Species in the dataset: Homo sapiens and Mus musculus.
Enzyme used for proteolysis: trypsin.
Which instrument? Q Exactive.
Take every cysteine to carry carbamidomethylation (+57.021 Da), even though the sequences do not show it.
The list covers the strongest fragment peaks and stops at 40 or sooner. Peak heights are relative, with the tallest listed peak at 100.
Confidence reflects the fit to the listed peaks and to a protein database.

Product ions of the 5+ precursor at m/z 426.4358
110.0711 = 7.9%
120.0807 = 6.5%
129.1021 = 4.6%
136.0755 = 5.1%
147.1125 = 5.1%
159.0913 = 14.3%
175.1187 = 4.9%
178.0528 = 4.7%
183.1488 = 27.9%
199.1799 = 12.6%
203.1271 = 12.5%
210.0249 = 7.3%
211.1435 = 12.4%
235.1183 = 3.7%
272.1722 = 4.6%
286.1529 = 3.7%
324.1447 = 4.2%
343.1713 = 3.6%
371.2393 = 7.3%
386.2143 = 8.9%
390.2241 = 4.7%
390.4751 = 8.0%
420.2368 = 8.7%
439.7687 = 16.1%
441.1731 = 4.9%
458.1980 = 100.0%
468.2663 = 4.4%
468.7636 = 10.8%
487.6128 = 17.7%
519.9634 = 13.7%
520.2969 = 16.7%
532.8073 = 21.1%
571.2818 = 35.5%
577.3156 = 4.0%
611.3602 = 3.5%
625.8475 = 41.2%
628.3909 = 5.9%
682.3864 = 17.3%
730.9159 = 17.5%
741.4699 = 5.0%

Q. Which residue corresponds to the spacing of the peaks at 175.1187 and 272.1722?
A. Gap of 97.0535 observed, consistent with residue mass 97.0528 for proline (P).

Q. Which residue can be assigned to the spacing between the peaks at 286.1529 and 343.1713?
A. The gap amounts to 57.0184; the matching residue is glycine (G) at residue mass 57.0215.

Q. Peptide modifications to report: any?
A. No.

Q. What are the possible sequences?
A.
1) REGDLPPLWWHIVTRPR - 0.99

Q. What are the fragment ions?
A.
458.1980,b(4)+
625.8475,y(9)++
571.2818,b(5)+
183.1488,internal LP-CO
532.8073,y(8)++
487.6128,y(11)+++
730.9159,y(11)++
682.3864,y(10)++
520.2969,y(12)+++ 13C
439.7687,y(7)++
159.0913,imm(W)
519.9634,y(12)+++
211.1435,internal LP
110.0711,imm(H)
371.2393,y(6)++
628.3909,y(5)+
741.4699,y(6)+
175.1187,y(1)+
441.1731,b(4)-NH3+
272.1722,y(2)+
324.1447,internal WH
286.1529,b(2)+
343.1713,b(3)+
611.3602,y(5)-NH3+

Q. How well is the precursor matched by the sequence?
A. The calculated m/z comes out at 426.4371, for an error of -3.0 ppm.

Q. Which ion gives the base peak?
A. The peak at m/z 458.1980 comes from b(4)+, that is, the first 4 residues (REGD), charge 1+.